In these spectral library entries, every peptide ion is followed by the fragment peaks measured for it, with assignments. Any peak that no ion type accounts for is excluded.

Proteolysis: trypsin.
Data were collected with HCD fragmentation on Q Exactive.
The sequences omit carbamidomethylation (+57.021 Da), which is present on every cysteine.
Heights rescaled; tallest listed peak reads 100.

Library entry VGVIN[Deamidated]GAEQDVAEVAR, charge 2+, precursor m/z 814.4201
129.102=5.6 "a2"
157.097=16.2 "b2"
175.119=15.9 "y1"
185.164=11.0 "int(VI-28)"
213.160=3.1 "int(VI)"
228.170=3.8 "a3"
244.093=9.0 "int(QD)"
246.155=10.6 "y2"
256.165=86.2 "b3"
270.181=5.7 "int(GVI)"
341.254=15.8 "a4"
345.224=14.1 "y3"
355.125=3.5 "int(EQD-18)"
369.249=2.8 "b4"
373.136=7.8 "int(EQD)"
474.266=9.6 "y4"
545.303=22.8 "y5"
630.293=3.9 "y12^2"
644.371=25.6 "y6"
686.838=17.9 "y13^2"
759.398=22.2 "y7"
870.428=3.1 "y8-17"
887.456=22.4 "y8"
998.480=2.8 "y9-18"
1016.500=24.2 "y9"
1087.533=17.1 "y10"
1144.558=29.1 "y11"
1241.573=7.8 "y12-18"
1242.557=12.2 "y12-17"
1259.583=100.0 "y12"
1372.665=13.0 "y13"
Confidence: firm, 99%

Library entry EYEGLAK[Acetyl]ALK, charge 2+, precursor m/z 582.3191
126.091=25.7 "K(ac)-17 immonium"
129.102=14.6 "y1-18"
130.086=14.2 "y1-17"
136.075=52.3 "Y immonium"
143.118=7.8 "K(ac) immonium"
147.112=25.8 "y1"
171.112=4.5 "int(GL)"
187.071=20.5 "int(EG)"
242.149=22.6 "int(AK[Acetyl])"
260.196=15.4 "y2"
265.118=100.0 "a2"
275.102=40.5 "b2-18"
293.112=13.5 "b2"
313.187=27.5 "int(AK[Acetyl]A)"
331.233=34.1 "y3"
355.232=10.7 "int(LAK[Acetyl])"
404.145=12.6 "b3-18"
426.268=7.0 "int(LAK[Acetyl]A)"
461.165=16.6 "b4-18"
501.339=34.7 "y4"
572.375=73.9 "y5"
685.461=12.2 "y6"
742.479=70.1 "y7"
853.508=10.7 "y8-18"
871.523=33.9 "y8"
Confidence: good, 90%